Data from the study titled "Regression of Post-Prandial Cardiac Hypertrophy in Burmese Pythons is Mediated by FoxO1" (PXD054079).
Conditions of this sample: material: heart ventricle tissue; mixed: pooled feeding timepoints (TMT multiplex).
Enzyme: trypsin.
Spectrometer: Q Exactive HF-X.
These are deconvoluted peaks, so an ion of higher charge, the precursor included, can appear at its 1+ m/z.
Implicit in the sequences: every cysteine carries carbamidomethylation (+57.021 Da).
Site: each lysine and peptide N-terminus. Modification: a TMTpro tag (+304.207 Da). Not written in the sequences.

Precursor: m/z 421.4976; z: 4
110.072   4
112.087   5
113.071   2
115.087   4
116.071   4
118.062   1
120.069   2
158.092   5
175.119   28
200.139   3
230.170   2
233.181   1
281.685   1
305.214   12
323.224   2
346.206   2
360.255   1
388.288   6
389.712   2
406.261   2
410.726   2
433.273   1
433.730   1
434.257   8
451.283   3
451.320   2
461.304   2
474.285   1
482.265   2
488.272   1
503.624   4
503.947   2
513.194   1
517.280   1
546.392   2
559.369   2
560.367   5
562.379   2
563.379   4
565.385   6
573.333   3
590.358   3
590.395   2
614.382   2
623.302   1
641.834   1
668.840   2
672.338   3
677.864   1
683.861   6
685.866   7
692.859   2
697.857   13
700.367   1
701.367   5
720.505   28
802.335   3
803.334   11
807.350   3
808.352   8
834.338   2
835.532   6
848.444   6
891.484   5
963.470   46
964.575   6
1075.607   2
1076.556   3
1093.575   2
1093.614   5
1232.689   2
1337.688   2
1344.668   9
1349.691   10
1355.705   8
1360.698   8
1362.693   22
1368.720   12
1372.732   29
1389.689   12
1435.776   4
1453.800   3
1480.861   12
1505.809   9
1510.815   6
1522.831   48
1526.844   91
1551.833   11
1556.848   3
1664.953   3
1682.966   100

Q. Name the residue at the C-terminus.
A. Arginine (R).

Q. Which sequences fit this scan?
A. EREEDLKR, 99%

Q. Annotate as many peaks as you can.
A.
1682.966 prec
963.470 b5
175.119 y1
720.505 y3
305.214 whole tag
434.257 b1
835.532 y4
964.575 y5
848.444 b4
158.092 y1-NH3
112.087 immonium R-NH3
1093.614 y6
503.624 b7+++
1076.556 b6
573.333 b2-NH3
590.358 b2
1232.689 y7-NH3
590.395 y2-NH3
1075.607 y6-H2O
406.261 a1

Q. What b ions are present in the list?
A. b1, b2, b4, b5, b6 and b7.

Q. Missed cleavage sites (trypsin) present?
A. Yes; the enzyme missed 2, after R2 and K7.